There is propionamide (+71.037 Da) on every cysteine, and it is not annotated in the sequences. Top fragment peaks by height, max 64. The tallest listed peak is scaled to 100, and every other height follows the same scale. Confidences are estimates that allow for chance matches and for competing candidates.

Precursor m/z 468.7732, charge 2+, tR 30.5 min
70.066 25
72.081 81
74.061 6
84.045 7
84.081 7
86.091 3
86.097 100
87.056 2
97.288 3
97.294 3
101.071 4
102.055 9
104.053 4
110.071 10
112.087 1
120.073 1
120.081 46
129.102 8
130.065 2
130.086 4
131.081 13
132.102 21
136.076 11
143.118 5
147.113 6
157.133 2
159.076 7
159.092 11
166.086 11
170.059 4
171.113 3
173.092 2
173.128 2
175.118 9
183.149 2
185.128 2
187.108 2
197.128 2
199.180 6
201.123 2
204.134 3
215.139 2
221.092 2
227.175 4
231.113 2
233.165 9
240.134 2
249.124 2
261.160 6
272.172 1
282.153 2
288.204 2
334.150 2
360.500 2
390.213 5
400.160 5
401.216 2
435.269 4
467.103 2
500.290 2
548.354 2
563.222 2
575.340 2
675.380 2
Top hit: TLCIFLR (more likely than not)
Peaks accounted for:
74.061  a1
86.097  immonium L/I
112.087  immonium R-NH3
120.081  immonium F
175.118  y1
197.128  b2-H2O
215.139  b2
288.204  y2
435.269  y3
548.354  y4

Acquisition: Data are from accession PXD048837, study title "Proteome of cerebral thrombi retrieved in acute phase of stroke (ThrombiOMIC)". The biological source of the sample is Homo sapiens. Experimental condition: material: cerebral thrombus; clinical group: acute ischemic stroke with large vessel occlusion; treatment: mechanical thrombectomy; extract: gel portion 130-40 kDa, in-gel tryptic digest. Cleavage enzyme: trypsin. Mass spectrometer: Q Exactive. Fragmentation method: HCD.